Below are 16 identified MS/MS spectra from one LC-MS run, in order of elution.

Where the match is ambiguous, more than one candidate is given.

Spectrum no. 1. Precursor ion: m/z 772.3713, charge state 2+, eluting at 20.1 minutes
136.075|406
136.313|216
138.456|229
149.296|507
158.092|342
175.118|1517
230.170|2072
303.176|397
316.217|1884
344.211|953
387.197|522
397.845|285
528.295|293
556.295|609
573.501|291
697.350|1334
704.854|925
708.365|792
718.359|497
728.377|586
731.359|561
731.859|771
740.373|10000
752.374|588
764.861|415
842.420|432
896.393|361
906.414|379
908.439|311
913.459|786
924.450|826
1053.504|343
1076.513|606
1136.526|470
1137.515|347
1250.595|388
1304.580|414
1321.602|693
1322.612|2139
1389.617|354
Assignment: (+229.16)-NM(+15.99)EATNAYTQR
Match probability: 0.99
Modified residues: a TMT 6/10/11-plex tag on the N-terminus and oxidation on M2
Identified fragments: 175.12 [y1]; 303.18 [y2]; 752.37 [y6]; 924.45 [y8]; 1053.50 [y9]; 344.21 [b1]; 906.41 [b6]; 158.09 [y1-NH3]; 387.20 [y3-NH3]; 1136.53 [y10-CH4SO]; 728.38 [b5-CH4SO]; 842.42 [b6-CH4SO]; 913.46 [b7-CH4SO]; 1076.51 [b8-CH4SO]; 316.22 [a1]; 740.37 [prec-CH4SO(2+)]; 136.08 [Imm-Y]; 230.17 [tag ion]

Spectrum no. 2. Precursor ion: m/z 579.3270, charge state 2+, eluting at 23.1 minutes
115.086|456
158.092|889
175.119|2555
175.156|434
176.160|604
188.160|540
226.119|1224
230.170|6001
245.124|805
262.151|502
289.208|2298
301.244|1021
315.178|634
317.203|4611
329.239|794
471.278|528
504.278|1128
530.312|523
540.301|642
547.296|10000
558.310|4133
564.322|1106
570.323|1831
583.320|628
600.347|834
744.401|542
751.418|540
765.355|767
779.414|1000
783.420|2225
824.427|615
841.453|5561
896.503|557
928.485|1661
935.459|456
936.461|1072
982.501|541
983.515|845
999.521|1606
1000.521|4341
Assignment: (+229.16)-SPGSPQLSR
Match probability: 0.99
Modified residues: a TMT 6/10/11-plex tag on the N-terminus
Identified fragments: 175.12 [y1]; 262.15 [y2]; 600.35 [y5]; 744.40 [y7]; 841.45 [y8]; 317.20 [b1]; 471.28 [b3]; 558.31 [b4]; 783.42 [b6]; 896.50 [b7]; 158.09 [y1-NH3]; 245.12 [y2-NH3]; 583.32 [y5-NH3]; 824.43 [y8-NH3]; 540.30 [b4-H2O]; 289.21 [a1]; 530.31 [a4]; 570.32 [prec-H2O(2+)]; 226.12 [PQ internal]; 230.17 [tag ion]

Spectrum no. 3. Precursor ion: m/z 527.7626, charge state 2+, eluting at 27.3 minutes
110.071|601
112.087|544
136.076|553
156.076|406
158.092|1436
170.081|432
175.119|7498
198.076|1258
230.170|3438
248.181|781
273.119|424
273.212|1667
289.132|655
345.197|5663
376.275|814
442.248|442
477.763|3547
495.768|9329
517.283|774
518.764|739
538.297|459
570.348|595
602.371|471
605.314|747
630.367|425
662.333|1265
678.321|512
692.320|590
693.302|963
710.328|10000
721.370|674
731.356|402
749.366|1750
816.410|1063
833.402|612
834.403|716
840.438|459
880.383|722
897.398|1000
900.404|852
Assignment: (+229.16)-DPYGSMR
Match probability: 0.99
Modified residues: a TMT 6/10/11-plex tag on the N-terminus
Identified fragments: 175.12 [y1]; 710.33 [y6]; 345.20 [b1]; 442.25 [b2]; 605.31 [b3]; 662.33 [b4]; 749.37 [b5]; 158.09 [y1-NH3]; 289.13 [y2-NH3]; 692.32 [y6-H2O]; 693.30 [y6-NH3]; 731.36 [b5-H2O]; 721.37 [a5]; 112.09 [Imm-R-NH3]; 136.08 [Imm-Y]; 230.17 [tag ion]

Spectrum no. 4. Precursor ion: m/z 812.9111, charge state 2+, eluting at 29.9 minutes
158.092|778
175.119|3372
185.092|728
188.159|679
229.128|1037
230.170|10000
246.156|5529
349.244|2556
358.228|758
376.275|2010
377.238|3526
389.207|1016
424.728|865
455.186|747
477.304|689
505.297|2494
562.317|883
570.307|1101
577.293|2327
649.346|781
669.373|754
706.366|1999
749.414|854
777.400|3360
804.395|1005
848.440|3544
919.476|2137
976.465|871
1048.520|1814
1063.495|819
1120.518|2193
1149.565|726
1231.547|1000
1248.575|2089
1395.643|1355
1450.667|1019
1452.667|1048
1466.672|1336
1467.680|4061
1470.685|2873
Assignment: (+229.16)-FQGSGAAAETTEAR
Match probability: 0.99
Modified residues: a TMT 6/10/11-plex tag on the N-terminus
Identified fragments: 175.12 [y1]; 246.16 [y2]; 577.29 [y5]; 976.47 [y10]; 1063.50 [y11]; 1120.52 [y12]; 1248.58 [y13]; 377.24 [b1]; 505.30 [b2]; 562.32 [b3]; 649.35 [b4]; 706.37 [b5]; 777.40 [b6]; 848.44 [b7]; 919.48 [b8]; 1048.52 [b9]; 1149.57 [b10]; 158.09 [y1-NH3]; 229.13 [y2-NH3]; 1231.55 [y13-NH3]; 349.24 [a1]; 477.30 [a2]; 749.41 [a6]; 804.40 [prec-NH3(2+)]; 230.17 [tag ion]

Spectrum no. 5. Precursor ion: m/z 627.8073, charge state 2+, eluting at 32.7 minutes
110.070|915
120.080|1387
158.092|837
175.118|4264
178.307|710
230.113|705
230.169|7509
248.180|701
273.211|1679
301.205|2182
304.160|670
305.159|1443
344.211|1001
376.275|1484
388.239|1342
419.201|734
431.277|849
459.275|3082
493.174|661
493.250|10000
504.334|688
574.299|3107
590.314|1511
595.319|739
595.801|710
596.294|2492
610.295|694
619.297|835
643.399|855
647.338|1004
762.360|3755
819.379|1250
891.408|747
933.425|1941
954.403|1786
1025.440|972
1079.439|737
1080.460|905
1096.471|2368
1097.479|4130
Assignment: (+229.16)-ASAMGDGNFR
Match probability: 0.99
Modified residues: a TMT 6/10/11-plex tag on the N-terminus
Identified fragments: 175.12 [y1]; 493.25 [y4]; 954.40 [y9]; 301.21 [b1]; 388.24 [b2]; 459.28 [b3]; 590.31 [b4]; 647.34 [b5]; 762.36 [b6]; 819.38 [b7]; 933.43 [b8]; 158.09 [y1-NH3]; 305.16 [y2-NH3]; 419.20 [y3-NH3]; 273.21 [a1]; 431.28 [a3]; 619.30 [prec-NH3(2+)]; 120.08 [Imm-F]; 230.17 [tag ion]

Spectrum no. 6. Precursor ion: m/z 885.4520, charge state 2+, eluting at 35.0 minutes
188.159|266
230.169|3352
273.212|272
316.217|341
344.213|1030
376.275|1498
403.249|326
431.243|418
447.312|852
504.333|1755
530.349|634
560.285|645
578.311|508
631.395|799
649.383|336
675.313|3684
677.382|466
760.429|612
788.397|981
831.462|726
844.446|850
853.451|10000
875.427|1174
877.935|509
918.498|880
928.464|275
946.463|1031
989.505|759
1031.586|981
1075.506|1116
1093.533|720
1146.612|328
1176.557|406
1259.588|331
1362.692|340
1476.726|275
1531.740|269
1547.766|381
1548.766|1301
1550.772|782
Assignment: (+229.16)-NSEDLSAETM(+15.99)AK(+229.16)
Match probability: 0.99
Modified residues: a TMT 6/10/11-plex tag on the N-terminus, oxidation on M10 and a TMT 6/10/11-plex tag on K12
Identified fragments: 376.28 [y1]; 447.31 [y2]; 344.21 [b1]; 431.24 [b2]; 560.29 [b3]; 675.31 [b4]; 788.40 [b5]; 875.43 [b6]; 946.46 [b7]; 1075.51 [b8]; 1176.56 [b9]; 530.35 [y3-CH4SO]; 631.40 [y4-CH4SO]; 677.38 [y4-H2O]; 1031.59 [y8-CH4SO]; 1146.61 [y9-CH4SO]; 1362.69 [y11-CH4SO]; 1259.59 [b10-CH4SO]; 316.22 [a1]; 403.25 [a2]; 853.45 [prec-CH4SO(2+)]; 230.17 [tag ion]

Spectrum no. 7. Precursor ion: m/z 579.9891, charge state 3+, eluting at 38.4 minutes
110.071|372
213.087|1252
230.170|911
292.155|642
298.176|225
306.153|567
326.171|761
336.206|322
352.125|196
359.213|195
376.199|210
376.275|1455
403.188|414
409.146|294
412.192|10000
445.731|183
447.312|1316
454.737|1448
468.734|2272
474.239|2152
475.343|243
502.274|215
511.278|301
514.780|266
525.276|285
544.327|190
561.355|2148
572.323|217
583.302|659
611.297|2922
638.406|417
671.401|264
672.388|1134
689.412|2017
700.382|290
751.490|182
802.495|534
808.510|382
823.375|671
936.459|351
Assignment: (+229.16)-EDHPDLIQNAK(+229.16)
Match probability: 0.99
Modified residues: a TMT 6/10/11-plex tag on the N-terminus and a TMT 6/10/11-plex tag on K11
Identified fragments: 376.28 [y1]; 447.31 [y2]; 561.36 [y3]; 689.41 [y4]; 802.50 [y5]; 359.21 [b1]; 474.24 [b2]; 611.30 [b3]; 306.15 [b3(2+)]; 823.38 [b5]; 412.19 [b5(2+)]; 936.46 [b6]; 468.73 [b6(2+)]; 525.28 [b7(2+)]; 544.33 [y3-NH3]; 671.40 [y4-H2O]; 672.39 [y4-NH3]; 403.19 [b5-H2O(2+)]; 583.30 [a3]; 213.09 [PD internal]; 326.17 [PDL internal]; 110.07 [Imm-H]; 230.17 [tag ion]

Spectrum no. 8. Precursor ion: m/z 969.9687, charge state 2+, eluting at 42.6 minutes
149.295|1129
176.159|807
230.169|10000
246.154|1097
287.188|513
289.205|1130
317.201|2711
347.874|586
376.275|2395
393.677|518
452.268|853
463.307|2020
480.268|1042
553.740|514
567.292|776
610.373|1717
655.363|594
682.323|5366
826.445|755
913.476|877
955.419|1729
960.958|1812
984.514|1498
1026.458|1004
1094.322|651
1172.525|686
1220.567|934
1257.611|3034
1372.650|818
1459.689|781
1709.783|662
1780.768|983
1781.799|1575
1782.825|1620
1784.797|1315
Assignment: (+229.16)-SYSDGSEASSEFSK(+229.16)
Match probability: 0.99
Modified residues: a TMT 6/10/11-plex tag on the N-terminus and a TMT 6/10/11-plex tag on K14
Identified fragments: 376.28 [y1]; 463.31 [y2]; 610.37 [y3]; 826.45 [y5]; 913.48 [y6]; 984.51 [y7]; 1257.61 [y10]; 1372.65 [y11]; 1459.69 [y12]; 317.20 [b1]; 480.27 [b2]; 567.29 [b3]; 682.32 [b4]; 955.42 [b7]; 1026.46 [b8]; 289.21 [a1]; 452.27 [a2]; 960.96 [prec-H2O(2+)]; 230.17 [tag ion]

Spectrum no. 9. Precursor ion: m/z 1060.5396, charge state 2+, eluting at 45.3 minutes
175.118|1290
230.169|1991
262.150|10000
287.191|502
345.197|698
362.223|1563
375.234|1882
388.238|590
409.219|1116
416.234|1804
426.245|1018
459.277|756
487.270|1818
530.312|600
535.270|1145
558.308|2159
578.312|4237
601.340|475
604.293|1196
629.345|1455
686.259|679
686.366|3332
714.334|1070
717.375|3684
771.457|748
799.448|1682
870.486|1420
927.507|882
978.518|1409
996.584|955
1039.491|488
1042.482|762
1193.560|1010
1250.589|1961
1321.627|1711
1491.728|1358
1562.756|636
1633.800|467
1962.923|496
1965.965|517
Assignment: (+229.16)-GEAAAGIAGPGPVEAGC(+57.02)PGPR
Match probability: 0.99
Modified residues: a TMT 6/10/11-plex tag on the N-terminus and carbamidomethylation on C17
Identified fragments: 175.12 [y1]; 426.25 [y4]; 714.33 [y7]; 1039.49 [y10]; 1193.56 [y12]; 1250.59 [y13]; 1321.63 [y14]; 1491.73 [y16]; 1562.76 [y17]; 1633.80 [y18]; 287.19 [b1]; 416.23 [b2]; 487.27 [b3]; 558.31 [b4]; 629.35 [b5]; 686.37 [b6]; 799.45 [b7]; 870.49 [b8]; 927.51 [b9]; 409.22 [y4-NH3]; 388.24 [a2]; 459.28 [a3]; 530.31 [a4]; 771.46 [a7]; 230.17 [tag ion]

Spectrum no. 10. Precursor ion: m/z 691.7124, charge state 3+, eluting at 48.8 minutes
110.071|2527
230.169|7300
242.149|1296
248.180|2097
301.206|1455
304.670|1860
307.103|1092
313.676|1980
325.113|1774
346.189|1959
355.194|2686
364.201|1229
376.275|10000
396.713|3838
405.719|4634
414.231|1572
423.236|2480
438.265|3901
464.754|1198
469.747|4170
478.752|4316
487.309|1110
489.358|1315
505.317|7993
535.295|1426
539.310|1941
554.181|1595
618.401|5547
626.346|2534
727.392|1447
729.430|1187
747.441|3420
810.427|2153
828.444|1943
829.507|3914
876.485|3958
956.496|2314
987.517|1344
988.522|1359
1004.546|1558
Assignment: (+229.16)-AHTSTTQLQEELEK(+229.16)
Match probability: 0.99
Modified residues: a TMT 6/10/11-plex tag on the N-terminus and a TMT 6/10/11-plex tag on K14
Identified fragments: 376.28 [y1]; 505.32 [y2]; 618.40 [y3]; 747.44 [y4]; 876.49 [y5]; 1004.55 [y6]; 301.21 [b1]; 438.27 [b2]; 539.31 [b3]; 626.35 [b4]; 313.68 [b4(2+)]; 727.39 [b5]; 364.20 [b5(2+)]; 828.44 [b6]; 956.50 [b7]; 478.75 [b7(2+)]; 535.30 [b8(2+)]; 487.31 [y2-H2O]; 729.43 [y4-H2O]; 987.52 [y6-NH3]; 304.67 [b4-H2O(2+)]; 355.19 [b5-H2O(2+)]; 810.43 [b6-H2O]; 405.72 [b6-H2O(2+)]; 469.75 [b7-H2O(2+)]; 242.15 [QL internal]; 110.07 [Imm-H]; 230.17 [tag ion]; 988.52 [y6-NH3 iso1]

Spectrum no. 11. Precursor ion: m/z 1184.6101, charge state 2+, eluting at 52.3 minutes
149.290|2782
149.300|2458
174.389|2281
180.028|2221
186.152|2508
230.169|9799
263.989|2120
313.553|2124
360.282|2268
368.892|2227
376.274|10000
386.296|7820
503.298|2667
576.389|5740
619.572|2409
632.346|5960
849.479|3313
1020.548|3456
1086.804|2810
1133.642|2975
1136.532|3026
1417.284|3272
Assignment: (+229.16)-SSVESSENSVLGNSADTVK(+229.16)
Match probability: 0.90
Modified residues: a TMT 6/10/11-plex tag on the N-terminus and a TMT 6/10/11-plex tag on K19
Identified fragments: 376.27 [y1]; 576.39 [y3]; 849.48 [y6]; 1020.55 [y8]; 1133.64 [y9]; 503.30 [b3]; 632.35 [b4]; 1136.53 [b9]; 230.17 [tag ion]

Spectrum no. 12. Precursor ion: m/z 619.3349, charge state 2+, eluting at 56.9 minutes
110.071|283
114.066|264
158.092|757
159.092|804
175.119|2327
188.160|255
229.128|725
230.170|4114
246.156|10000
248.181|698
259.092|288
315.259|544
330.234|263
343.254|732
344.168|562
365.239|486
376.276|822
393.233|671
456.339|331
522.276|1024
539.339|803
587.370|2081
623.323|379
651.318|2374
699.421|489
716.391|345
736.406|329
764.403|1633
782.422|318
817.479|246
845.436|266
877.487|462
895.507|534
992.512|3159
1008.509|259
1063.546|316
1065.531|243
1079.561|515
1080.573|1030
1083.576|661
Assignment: (+229.16)-YEEILDAR
Match probability: 0.99
Modified residues: a TMT 6/10/11-plex tag on the N-terminus
Identified fragments: 175.12 [y1]; 246.16 [y2]; 716.39 [y6]; 845.44 [y7]; 393.23 [b1]; 522.28 [b2]; 651.32 [b3]; 764.40 [b4]; 877.49 [b5]; 992.51 [b6]; 1063.55 [b7]; 158.09 [y1-NH3]; 229.13 [y2-NH3]; 365.24 [a1]; 623.32 [a3]; 736.41 [a4]; 259.09 [EE internal]; 230.17 [tag ion]

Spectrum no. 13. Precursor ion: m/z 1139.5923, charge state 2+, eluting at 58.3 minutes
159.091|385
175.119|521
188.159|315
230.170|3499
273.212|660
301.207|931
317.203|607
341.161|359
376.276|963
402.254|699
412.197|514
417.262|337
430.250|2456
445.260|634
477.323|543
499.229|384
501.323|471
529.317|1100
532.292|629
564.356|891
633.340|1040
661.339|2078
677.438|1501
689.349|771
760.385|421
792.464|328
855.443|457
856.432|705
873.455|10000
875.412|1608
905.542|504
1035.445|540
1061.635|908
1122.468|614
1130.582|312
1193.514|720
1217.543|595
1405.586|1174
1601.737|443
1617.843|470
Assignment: (+229.16)-SQSEPSEQDGVLDLSTK(+229.16)
Match probability: 0.99
Modified residues: a TMT 6/10/11-plex tag on the N-terminus and a TMT 6/10/11-plex tag on K17
Identified fragments: 376.28 [y1]; 477.32 [y2]; 564.36 [y3]; 677.44 [y4]; 792.46 [y5]; 905.54 [y6]; 1061.64 [y8]; 1617.84 [y13]; 317.20 [b1]; 445.26 [b2]; 532.29 [b3]; 661.34 [b4]; 1217.54 [b9]; 1601.74 [b13]; 417.26 [a2]; 633.34 [a4]; 1130.58 [prec-H2O(2+)]; 230.17 [tag ion]
Probably mixed in: (+229.16)-AEVC(+57.02)ADC(+57.02)SAPDPGWASISR/2 at m/z 1139.53, with 175.12 [y1]; 430.25 [b2]; 529.32 [b3]; 689.35 [b4]; 760.39 [b5]; 873.46 [y8]; 875.41 [b6]; 1035.45 [b7]; 1122.47 [b8]; 1193.51 [b9]; 1405.59 [b11]

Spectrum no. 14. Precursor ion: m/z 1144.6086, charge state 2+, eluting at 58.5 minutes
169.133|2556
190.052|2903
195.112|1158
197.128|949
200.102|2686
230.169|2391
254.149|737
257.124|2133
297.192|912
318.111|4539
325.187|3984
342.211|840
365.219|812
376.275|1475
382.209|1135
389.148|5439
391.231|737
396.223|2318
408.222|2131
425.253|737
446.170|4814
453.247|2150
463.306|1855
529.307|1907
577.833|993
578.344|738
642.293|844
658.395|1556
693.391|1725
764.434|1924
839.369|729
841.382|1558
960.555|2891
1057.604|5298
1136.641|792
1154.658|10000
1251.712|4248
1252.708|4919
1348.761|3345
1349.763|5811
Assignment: (+42.01)-M(+15.99)QAGPVQAVPPPPPVATESK(+229.16)
Match probability: 0.99
Modified residues: acetylation on the N-terminus, oxidation on M1 and a TMT 6/10/11-plex tag on K20
Identified fragments: 376.28 [y1]; 463.31 [y2]; 693.39 [y4]; 764.43 [y5]; 960.56 [y7]; 1057.60 [y8]; 1154.66 [y9]; 1251.71 [y10]; 1348.76 [y11]; 190.05 [b1]; 318.11 [b2]; 389.15 [b3]; 446.17 [b4]; 642.29 [b6]; 841.38 [b8]; 1136.64 [y9-H2O]; 169.13 [PV-CO internal]; 195.11 [PP internal]; 197.13 [PV internal]; 200.10 [QA internal]; 254.15 [GPV internal]; 257.12 [QAG internal]; 325.19 [PVQ internal]; 365.22 [AVPP internal]; 382.21 [GPVQ internal]; 391.23 [VPPP internal]; 396.22 [PVQA internal]; 230.17 [tag ion]; 1252.71 [y10 iso1]

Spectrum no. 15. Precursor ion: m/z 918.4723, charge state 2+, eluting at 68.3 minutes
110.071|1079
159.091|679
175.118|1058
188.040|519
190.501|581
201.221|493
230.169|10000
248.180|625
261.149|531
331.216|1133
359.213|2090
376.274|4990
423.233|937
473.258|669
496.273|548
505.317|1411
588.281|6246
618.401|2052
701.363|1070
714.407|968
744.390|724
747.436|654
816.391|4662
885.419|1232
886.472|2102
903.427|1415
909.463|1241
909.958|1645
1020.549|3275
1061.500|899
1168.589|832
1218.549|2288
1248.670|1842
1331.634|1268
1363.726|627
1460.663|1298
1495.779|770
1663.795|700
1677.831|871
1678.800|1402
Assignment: (+229.16)-ENDLDSWELEK(+229.16)
Match probability: 0.99
Modified residues: a TMT 6/10/11-plex tag on the N-terminus and a TMT 6/10/11-plex tag on K11
Identified fragments: 376.27 [y1]; 505.32 [y2]; 618.40 [y3]; 747.44 [y4]; 1020.55 [y6]; 1248.67 [y8]; 359.21 [b1]; 473.26 [b2]; 588.28 [b3]; 701.36 [b4]; 816.39 [b5]; 903.43 [b6]; 1218.55 [b8]; 1331.63 [b9]; 1460.66 [b10]; 885.42 [b6-H2O]; 331.22 [a1]; 909.46 [prec-H2O(2+)]; 909.96 [prec-NH3(2+)]; 159.09 [Imm-W]; 230.17 [tag ion]

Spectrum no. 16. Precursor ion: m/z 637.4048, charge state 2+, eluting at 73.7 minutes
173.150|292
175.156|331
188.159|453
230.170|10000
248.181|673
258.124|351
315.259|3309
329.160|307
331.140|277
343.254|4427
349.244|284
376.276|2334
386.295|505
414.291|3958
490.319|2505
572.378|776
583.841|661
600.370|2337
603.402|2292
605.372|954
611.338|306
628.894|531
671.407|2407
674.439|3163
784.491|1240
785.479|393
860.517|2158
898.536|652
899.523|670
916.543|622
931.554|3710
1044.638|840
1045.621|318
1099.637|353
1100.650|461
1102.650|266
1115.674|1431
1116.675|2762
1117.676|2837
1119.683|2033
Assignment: (+229.16)-IAWALNK(+229.16)
Match probability: 0.99
Modified residues: a TMT 6/10/11-plex tag on the N-terminus and a TMT 6/10/11-plex tag on K7
Identified fragments: 376.28 [y1]; 490.32 [y2]; 603.40 [y3]; 674.44 [y4]; 860.52 [y5]; 931.55 [y6]; 343.25 [b1]; 414.29 [b2]; 600.37 [b3]; 671.41 [b4]; 784.49 [b5]; 898.54 [b6]; 315.26 [a1]; 386.30 [a2]; 572.38 [a3]; 628.89 [prec-NH3(2+)]; 258.12 [AW internal]; 329.16 [AWA internal]; 230.17 [tag ion]

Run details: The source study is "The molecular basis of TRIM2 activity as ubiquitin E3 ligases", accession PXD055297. Species listed for the study: Homo sapiens and Mus musculus. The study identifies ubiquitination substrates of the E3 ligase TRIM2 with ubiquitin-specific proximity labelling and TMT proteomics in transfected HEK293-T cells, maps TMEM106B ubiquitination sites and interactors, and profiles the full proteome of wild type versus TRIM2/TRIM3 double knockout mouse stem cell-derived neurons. Recorded for this sample: method: TMT isobaric labelling, high pH reversed-phase fractionation, nanoLC-MS/MS DDA; fraction: fraction 7. Digestion of the proteins employed trypsin. The peptide ions were fragmented by HCD.